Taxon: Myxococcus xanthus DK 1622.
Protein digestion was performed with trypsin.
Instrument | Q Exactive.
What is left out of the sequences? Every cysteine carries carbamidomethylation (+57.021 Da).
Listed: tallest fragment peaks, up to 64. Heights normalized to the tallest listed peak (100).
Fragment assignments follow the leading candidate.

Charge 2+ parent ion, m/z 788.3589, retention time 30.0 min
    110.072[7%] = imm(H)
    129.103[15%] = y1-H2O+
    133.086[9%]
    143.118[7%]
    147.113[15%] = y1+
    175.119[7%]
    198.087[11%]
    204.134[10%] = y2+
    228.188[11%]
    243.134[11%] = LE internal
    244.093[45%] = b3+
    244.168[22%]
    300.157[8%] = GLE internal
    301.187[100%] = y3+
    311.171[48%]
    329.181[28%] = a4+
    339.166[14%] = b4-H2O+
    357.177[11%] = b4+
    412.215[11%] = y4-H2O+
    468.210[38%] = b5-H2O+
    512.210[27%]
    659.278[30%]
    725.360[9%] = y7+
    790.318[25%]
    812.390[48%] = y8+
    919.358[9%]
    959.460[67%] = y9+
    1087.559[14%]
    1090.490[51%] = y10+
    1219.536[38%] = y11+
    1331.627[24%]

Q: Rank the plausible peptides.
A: EGGLEMFSSAHEPGK (confidence 99%)